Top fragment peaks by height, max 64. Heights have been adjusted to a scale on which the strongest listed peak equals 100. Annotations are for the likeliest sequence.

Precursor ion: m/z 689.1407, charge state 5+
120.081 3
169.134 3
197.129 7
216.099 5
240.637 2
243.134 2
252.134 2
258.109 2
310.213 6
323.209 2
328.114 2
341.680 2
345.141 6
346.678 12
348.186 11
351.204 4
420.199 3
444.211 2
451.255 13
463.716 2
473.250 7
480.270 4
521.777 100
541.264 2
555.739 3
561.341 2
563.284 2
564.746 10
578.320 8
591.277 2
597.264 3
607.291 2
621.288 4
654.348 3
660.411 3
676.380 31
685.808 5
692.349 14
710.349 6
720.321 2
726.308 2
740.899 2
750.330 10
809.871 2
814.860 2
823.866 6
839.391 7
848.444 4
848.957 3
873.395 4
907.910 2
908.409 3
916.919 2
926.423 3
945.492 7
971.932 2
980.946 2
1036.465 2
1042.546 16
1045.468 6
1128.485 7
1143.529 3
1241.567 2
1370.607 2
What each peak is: 480.270: y4 | 240.637: y4++ | 692.349: y6 +PD | 346.678: y6++ | 848.444: y8 +GV | 945.492: y9 +P | 473.250: y9++ | 1042.546: y10 +P | 521.777: y10++ | 348.186: y10+++ | 578.320: y11++ +I | 676.380: y13++ +PV | 451.255: y13+++ | 740.899: y14++ +E | 597.264: b6 | 710.349: b7 +I | 839.391: b8 +E | 420.199: b8++ | 926.423: b9 +S | 463.716: b9++ | 1128.485: b11 +SD | 564.746: b11++ | 1241.567: b12 +L | 621.288: b12++ | 1370.607: b13 +E | 685.808: b13++ | 750.330: b14++ +E | 823.866: b15++ +F | 873.395: b16++ +V | 916.919: b17++ +S | 980.946: b18++ +Q | 1045.468: b19++ +E | 1143.529: b21++ +PV | 908.409: b9-H2O | 555.739: b11-H2O++ | 814.860: b15-H2O++ | 907.910: b17-H2O++ | 971.932: b18-H2O++ | 1036.465: b19-H2O++ | 169.134: internal PV-CO | 197.129: internal PV | 216.099: internal SQ | 243.134: internal IE | 252.134: internal PPG | 258.109: internal QE | 310.213: internal PVI | 345.141: internal SQE | 351.204: internal PPGV | 444.211: internal VSQE | 561.341: internal PVIPPG | 563.284: internal PPGVPD | 120.081: imm(F)
Hits:
1. LSHGSDIESSDLEEFVSQEPVIPPGVPDAHPR picked at isotope +1	0.90
Modified residues: none | Monoisotopic mass: 3439.6532 Da | Intensity explained: 94% | Bonds covered: 19 of 31 | From protein: Coiled-coil domain-containing protein 40 (CCDC40, Q4G0X9) | Protein's organism: Homo sapiens | Observed mass: 3440.667 Da (M+1 peak)

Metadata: Species of origin: Homo sapiens. For digestion, trypsin was used. Fragmentation = HCD.